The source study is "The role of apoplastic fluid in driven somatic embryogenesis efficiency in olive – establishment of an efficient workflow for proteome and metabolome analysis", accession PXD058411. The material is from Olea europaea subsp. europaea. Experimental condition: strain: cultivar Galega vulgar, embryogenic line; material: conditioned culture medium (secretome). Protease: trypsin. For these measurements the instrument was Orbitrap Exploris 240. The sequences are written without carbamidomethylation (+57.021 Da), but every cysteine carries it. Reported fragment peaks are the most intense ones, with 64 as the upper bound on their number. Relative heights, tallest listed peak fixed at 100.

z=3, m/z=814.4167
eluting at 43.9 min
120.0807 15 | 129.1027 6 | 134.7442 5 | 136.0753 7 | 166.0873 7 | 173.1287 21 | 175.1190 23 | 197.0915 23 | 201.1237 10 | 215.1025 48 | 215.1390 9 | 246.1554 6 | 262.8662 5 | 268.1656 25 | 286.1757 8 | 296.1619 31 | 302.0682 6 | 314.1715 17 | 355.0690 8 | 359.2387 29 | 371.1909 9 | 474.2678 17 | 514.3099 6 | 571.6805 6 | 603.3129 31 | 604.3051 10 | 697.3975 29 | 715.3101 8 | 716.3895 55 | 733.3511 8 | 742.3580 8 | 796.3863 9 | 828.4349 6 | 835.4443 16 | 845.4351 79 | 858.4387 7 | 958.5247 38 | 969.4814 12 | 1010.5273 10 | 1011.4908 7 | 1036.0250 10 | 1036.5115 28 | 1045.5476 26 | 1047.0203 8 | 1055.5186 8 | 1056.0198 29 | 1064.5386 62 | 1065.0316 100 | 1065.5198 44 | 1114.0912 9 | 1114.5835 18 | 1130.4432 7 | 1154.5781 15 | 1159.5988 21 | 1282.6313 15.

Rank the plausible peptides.
1. [Acetyl]-ATVGGIRPSEGSQNSLEIEDLAR (very high)

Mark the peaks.
  173.1287 int(TV-CO)
  175.1190 y1
  197.0915 b2-H2O
  201.1237 int(TV)
  215.1025 b2
  246.1554 y2
  286.1757 a3
  296.1619 b3-H2O
  314.1715 b3
  359.2387 y3
  371.1909 b4
  474.2678 y4
  603.3129 y5
  697.3975 b7
  716.3895 y6
  733.3511 b15-H2O++
  742.3580 b15++
  845.4351 y7
  958.5247 y8
  1010.5273 b10
  1036.0250 y19++
  1045.5476 y9
  1055.5186 y20-H2O++
  1056.0198 y20-NH3++
  1064.5386 y20++
  1065.0316 y20++ M+1
  1154.5781 b12
  1159.5988 y10
  1282.6313 b13

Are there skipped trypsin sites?
No, none.

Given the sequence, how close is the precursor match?
Theoretical m/z 814.4137; mass error +3.6 ppm.

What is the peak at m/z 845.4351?
The ion at m/z 845.4351 is y7, corresponding to the last 7 residues (EIEDLAR), charge 1+.